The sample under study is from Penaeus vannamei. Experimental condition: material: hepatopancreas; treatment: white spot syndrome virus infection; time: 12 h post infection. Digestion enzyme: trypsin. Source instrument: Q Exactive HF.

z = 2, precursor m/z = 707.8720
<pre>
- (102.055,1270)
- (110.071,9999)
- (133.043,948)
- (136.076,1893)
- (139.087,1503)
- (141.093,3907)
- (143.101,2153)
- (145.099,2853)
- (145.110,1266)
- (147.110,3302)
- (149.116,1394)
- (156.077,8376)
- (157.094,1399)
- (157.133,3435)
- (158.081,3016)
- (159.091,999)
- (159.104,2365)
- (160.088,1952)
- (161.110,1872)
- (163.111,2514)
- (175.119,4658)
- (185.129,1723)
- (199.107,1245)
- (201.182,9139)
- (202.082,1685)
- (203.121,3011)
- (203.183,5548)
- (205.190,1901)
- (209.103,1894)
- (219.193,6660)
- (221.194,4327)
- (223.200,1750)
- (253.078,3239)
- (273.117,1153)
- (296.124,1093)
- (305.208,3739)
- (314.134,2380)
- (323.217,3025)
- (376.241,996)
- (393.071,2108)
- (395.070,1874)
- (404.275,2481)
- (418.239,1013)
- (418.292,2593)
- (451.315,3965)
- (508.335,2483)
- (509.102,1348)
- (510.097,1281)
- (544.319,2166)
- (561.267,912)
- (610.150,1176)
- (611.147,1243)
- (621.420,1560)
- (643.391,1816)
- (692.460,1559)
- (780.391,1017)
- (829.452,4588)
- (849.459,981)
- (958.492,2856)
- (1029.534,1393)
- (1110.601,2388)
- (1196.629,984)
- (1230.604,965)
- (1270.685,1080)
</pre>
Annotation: 175.119 = y1, 544.319 = y5, 643.391 = y6, 829.452 = y8, 958.492 = y9, 1029.534 = y10, 1230.604 = y12, 185.129 = b2, 157.133 = a2, 102.055 = imm E
Peptide: ALSNAEGEVAALNR [high]
Modified residues: none
Molecular formula: C58H99N19O22
Calculated monoisotopic mass: 1413.7212 Da
Backbone bonds with an ion: 7 of 13
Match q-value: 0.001
Protein: Lit v 1 tropomyosin (B4YAH6)
Residues: 77-90
Organism: Penaeus vannamei
Neutral mass: 1413.729 Da
Residues whose order the peaks leave open: A1-L2, S3-N4, G7-E8, A10-N13